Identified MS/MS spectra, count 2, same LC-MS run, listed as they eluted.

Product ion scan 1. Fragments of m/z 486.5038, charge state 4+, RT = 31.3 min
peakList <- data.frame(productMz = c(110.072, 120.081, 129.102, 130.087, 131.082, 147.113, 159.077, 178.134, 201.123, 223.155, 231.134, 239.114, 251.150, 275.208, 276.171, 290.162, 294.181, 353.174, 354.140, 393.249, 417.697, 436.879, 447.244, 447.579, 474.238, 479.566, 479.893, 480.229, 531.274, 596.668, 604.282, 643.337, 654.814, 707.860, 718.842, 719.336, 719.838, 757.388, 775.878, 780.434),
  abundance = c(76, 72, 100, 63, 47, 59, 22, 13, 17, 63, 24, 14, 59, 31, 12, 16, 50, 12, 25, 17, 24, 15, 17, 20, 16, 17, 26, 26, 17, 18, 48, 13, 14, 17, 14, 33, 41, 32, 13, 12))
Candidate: HITHDERPHGQQ[+0.9840]IVFK (prob. 90%); or HITHDERPHGQ[+0.9840]QIVFK (prob. 10%)
The peaks do not settle the modification site.
Formula: C86H131N27O25 | Share of listed intensity explained: 72%
Matched peaks for the first candidate: 129.102 is y1-H2O, 110.072 is immonium H, 120.081 is immonium F, 130.087 is y1-NH3, 223.155 is a2, 147.113 is y1, 251.150 is b2, 294.181 is y2, 604.282 is b5, 719.838 is b12 2+ isotope, 719.336 is b12 2+, 480.229 is b12 3+ isotope, 479.893 is b12 3+, 354.140 is internal THD, 447.579 is y11 3+ isotope, 447.244 is y11 3+, 393.249 is y3, 531.274 is y13 3+, 436.879 is b11 3+, 654.814 is b11 2+, 239.114 is internal TH, 775.878 is b13 2+, 276.171 is y2-H2O

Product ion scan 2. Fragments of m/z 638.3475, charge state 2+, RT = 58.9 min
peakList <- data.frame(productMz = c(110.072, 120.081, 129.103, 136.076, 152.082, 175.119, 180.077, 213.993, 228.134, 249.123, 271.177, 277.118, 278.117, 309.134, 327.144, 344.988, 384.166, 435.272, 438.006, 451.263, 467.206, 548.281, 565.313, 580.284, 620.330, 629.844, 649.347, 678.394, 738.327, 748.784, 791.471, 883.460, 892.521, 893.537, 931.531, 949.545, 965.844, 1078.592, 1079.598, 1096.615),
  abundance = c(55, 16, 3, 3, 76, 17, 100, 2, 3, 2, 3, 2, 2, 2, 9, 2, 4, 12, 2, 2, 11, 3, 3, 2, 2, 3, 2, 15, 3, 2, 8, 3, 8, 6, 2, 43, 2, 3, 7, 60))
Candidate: [+42.0106]-HFGTILNYLR (prob. 99%)
Formula: C60H90N16O15 | Share of listed intensity explained: 90%
Matched peaks: 180.077 is b1, 152.082 is a1, 1096.615 is y9, 110.072 is immonium H, 949.545 is y8, 175.119 is y1, 120.081 is immonium F, 678.394 is y5, 467.206 is b4-H2O, 327.144 is b2, 892.521 is y7, 791.471 is y6, 1079.598 is y9-NH3, 384.166 is b3, 1078.592 is y9-H2O, 565.313 is y4, 548.281 is y4-NH3, 271.177 is y2-NH3, 136.076 is immonium Y, 228.134 is internal LN, 931.531 is y8-H2O, 309.134 is b2-H2O, 451.263 is y3, 580.284 is b5-H2O

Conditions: Taxonomy: Homo sapiens. Proteolysis: trypsin. MS2 fragmentation method: HCD.